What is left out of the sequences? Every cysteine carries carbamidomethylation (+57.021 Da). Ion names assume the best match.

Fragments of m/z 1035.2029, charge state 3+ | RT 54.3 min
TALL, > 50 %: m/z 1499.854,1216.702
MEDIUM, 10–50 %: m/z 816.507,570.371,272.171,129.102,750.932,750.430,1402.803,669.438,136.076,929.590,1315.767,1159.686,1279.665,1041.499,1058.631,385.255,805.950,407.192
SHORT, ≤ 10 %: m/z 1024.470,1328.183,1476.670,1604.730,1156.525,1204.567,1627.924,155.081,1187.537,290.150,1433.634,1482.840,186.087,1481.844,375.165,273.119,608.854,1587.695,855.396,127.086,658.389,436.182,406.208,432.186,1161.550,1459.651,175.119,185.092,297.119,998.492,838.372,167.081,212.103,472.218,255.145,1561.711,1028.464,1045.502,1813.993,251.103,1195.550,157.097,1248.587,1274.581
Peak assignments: 127.09 [int(GP-CO)]; 129.10 [int(VG-CO)]; 136.08 [immonium Y]; 155.08 [int(GP)]; 157.10 [int(VG)]; 167.08 [int(PS-H2O)]; 175.12 [y1]; 185.09 [int(PS)]; 186.09 [int(GQ)]; 212.10 [int(GGP)]; 251.10 [int(YS)]; 255.15 [y2-NH3]; 272.17 [y2]; 273.12 [int(SGQ)]; 375.17 [b3-NH3]; 385.26 [y3]; 407.19 [int(PPPD)]; 432.19 [b4-NH3]; 436.18 [int(YSGQ)]; 570.37 [y5]; 608.85 [y11^2]; 658.39 [y12^2]; 669.44 [y6]; 750.43 [y14^2]; 750.93 [y14^2+i]; 805.95 [y15-NH3^2]; 816.51 [y7]; 838.37 [b8-NH3]; 855.40 [b8]; 929.59 [y8]; 1024.47 [b10-NH3]; 1041.50 [b10]; 1058.63 [y9]; 1159.69 [y10]; 1187.54 [b11-NH3]; 1204.57 [b11]; 1216.70 [y11]; 1279.67 [y24^2]; 1315.77 [y12]; 1328.18 [y25^2]; 1402.80 [y13]; 1459.65 [b14-NH3]; 1476.67 [b14]; 1481.84 [y14-H2O]; 1482.84 [y14-NH3]; 1499.85 [y14]; 1587.70 [b15-NH3]; 1604.73 [b15]; 1627.92 [y15]
Top candidate: [+43.0058]-KYGGPPPDSVYSGQQPSVGTEIFVGKIPR
ID confidence: 0.99
Backbone bonds with an ion: 19 of 28
Source protein: Heterogeneous nuclear ribonucleoprotein Q (SYNCRIP, O60506)
Residues: 143-171
Protein's organism: Homo sapiens

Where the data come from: The sample originates from Homo sapiens. The sample: clinical group: histologically normal; time: adult; material: natural killer cells; extract: basic reversed-phase peptide fractionation; method: basic reversed-phase fractionation, LTQ Orbitrap Elite; fraction: 15. Protein cleavage by trypsin. Peptide fragmentation: HCD.